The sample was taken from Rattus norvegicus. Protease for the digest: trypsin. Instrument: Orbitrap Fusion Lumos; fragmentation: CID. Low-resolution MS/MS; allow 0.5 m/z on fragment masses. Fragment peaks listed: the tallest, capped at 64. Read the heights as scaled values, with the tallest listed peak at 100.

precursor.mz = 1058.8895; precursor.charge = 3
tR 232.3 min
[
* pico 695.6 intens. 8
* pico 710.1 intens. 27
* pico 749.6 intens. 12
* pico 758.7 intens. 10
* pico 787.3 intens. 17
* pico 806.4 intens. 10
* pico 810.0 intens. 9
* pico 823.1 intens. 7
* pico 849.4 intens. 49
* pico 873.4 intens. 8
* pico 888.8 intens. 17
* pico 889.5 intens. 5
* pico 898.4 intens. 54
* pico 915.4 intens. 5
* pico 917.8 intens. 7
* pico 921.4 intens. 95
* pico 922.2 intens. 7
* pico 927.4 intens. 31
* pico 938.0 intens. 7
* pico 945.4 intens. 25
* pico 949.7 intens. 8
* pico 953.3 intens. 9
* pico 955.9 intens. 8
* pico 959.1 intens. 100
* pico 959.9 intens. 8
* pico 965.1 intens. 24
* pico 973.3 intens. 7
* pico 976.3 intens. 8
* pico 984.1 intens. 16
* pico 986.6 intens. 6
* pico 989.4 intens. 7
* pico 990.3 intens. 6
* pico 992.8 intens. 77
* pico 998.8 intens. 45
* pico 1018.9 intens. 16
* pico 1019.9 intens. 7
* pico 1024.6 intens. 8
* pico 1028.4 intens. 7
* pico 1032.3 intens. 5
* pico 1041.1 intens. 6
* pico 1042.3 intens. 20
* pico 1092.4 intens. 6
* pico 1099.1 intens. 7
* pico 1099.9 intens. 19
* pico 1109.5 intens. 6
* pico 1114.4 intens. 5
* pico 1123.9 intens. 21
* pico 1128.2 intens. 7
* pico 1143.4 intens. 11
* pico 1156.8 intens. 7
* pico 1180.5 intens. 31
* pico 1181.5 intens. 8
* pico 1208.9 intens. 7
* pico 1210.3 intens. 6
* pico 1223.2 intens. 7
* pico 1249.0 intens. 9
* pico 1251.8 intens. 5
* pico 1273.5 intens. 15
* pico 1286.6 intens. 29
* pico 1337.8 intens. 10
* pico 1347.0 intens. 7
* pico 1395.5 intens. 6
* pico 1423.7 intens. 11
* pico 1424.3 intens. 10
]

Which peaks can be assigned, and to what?
710.1 b8^2, 749.6 b15^3 or b9-H2O^2, 758.7 b9^2, 787.3 b16^3, 806.4 b17^3, 823.1 b10^2, 849.4 b18^3, 888.8 b11^2, 898.4 b19^3, 927.4 b20^3, 945.4 b12^2, 998.8 b22^3, 1042.3 b14^2, 1092.4 y9, 1123.9 b15^2, 1180.5 b16^2, 1208.9 b17^2, 1273.5 b18^2, 1286.6 y11, 1337.8 b19-H2O^2

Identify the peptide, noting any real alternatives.
[TMT6plex]-TFNQVEIK[TMT6plex]PEMIGHYLGEFSITY, almost certain

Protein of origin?
Small ribosomal subunit protein uS19 (Rps15, P62845), residues 101 to 123 (not unique: other genes encoding it, 2).

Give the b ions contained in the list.
b8, b9, b10, b11, b12, b14, b15, b16, b17, b18, b19, b20 and b22.

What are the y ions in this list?
y9 and y11.

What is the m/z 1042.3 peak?
The peak at m/z 1042.3 belongs to b14^2, i.e. the first 14 residues (TFNQVEIKPEMIGH), charge 2+.